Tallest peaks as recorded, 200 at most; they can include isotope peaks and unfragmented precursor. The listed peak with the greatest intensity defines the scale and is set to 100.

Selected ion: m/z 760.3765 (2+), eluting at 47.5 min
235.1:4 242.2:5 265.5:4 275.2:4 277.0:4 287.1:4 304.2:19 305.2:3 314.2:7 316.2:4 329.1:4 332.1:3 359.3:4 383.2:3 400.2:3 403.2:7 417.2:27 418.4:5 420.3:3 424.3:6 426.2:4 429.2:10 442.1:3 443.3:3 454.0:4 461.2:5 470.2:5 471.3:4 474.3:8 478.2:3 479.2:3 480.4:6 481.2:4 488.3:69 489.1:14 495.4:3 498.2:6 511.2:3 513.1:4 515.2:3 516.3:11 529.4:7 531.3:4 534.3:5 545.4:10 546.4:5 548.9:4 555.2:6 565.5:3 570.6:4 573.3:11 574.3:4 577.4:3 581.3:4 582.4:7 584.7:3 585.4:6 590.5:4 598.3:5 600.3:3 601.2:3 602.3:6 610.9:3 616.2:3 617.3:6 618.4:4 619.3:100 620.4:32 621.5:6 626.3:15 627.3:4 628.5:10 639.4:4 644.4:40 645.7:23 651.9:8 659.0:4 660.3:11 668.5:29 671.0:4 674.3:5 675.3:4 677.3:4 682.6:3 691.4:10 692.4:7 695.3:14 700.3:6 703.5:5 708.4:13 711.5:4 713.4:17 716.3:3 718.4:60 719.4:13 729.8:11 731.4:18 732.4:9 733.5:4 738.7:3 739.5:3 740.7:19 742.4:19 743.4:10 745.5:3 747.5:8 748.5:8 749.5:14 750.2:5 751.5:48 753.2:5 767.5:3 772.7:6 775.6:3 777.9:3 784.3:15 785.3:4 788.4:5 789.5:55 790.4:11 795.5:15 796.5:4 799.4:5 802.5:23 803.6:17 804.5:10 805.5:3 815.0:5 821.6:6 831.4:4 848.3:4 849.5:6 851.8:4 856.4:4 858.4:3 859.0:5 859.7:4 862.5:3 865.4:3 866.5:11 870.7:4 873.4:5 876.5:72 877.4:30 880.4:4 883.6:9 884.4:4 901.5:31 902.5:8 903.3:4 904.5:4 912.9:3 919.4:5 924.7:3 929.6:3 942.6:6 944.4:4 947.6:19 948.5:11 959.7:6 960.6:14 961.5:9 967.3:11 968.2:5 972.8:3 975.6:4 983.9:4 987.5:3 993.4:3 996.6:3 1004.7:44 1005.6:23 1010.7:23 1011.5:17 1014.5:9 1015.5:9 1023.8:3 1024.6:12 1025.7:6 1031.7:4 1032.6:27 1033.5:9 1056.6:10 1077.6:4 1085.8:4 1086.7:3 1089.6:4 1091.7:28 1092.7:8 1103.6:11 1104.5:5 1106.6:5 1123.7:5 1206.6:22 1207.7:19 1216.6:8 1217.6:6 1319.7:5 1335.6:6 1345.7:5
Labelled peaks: y2 at 304.2, b3 at 314.2, y3 at 417.2, y3 iso1 at 418.4, b4 at 429.2, y4 at 488.3, b5 at 516.3, a6 at 545.4, b6 at 573.3, b6 iso1 at 574.3, y5 at 619.3, y5 iso1 at 620.4, b7-H2O at 626.3, b7-H2O iso1 at 627.3, b7 at 644.4, y13^2+ at 668.5, b8-H2O at 713.4, y6 at 718.4, y6 iso1 at 719.4, b8 at 731.4, b8 iso1 at 732.4, precursor-H2O^2+ at 751.5, b9-H2O at 784.3, b9-H2O iso1 at 785.3, y7 at 789.5, y7 iso1 at 790.4, b9 at 802.5, y8 at 876.5, y8 iso1 at 877.4, b10-H2O at 883.6, b10-H2O iso1 at 884.4, b10 at 901.5, b10 iso1 at 902.5, y9-H2O at 929.6, y9 at 947.6, y9 iso1 at 948.5, y10 at 1004.7, y10 iso1 at 1005.6, b11-H2O at 1014.5, b11 at 1032.6, b11 iso1 at 1033.5, y11 at 1091.7, y11 iso1 at 1092.7, b12 at 1103.6, b12 iso1 at 1104.5, y12 at 1206.6, y12 iso1 at 1207.7, b13 at 1216.6, b13 iso1 at 1217.6, b14 at 1345.7
Peptide call: IAEDSGASAVMALER (prob. 99%)
Formula: C62H106N18O24S; Monoisotopic mass: 1518.7348 Da; Bonds covered: 13 of 14; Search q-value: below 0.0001; Taxon: Cutibacterium granulosum; Order not fixed by the main ion series: I1-A2

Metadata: Species: Cutibacterium granulosum DSM 20700. Cleaved with trypsin. Instrument: Orbitrap Fusion Lumos, CID. Fragment masses are of low resolution, good to about 0.5 m/z.